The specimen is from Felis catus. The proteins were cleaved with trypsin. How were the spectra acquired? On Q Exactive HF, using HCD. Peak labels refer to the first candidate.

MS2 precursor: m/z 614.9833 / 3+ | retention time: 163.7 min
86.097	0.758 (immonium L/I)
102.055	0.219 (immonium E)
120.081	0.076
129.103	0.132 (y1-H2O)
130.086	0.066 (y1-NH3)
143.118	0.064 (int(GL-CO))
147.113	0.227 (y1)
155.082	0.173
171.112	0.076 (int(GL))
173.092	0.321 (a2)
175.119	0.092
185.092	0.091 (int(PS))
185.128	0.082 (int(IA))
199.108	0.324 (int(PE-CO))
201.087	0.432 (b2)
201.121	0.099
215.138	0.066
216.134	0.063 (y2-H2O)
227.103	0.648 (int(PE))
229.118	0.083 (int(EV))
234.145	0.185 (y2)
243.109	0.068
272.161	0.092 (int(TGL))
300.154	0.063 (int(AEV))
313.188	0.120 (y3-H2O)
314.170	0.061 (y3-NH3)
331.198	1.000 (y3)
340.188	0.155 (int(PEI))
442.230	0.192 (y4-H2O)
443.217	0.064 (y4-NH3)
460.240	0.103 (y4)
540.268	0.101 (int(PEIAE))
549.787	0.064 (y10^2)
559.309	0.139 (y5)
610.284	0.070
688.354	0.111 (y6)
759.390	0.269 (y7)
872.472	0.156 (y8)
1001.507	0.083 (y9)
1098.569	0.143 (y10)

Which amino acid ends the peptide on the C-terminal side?
That is lysine (K).

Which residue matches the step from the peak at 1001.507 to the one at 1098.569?
The gap comes to 97.062. The residue that fits is proline (P), residue mass 97.053.

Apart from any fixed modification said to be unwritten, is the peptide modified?
None.

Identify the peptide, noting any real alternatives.
AETGLSSVPEIAEVEPSK
Est. probability: 0.99
Also possible: n/a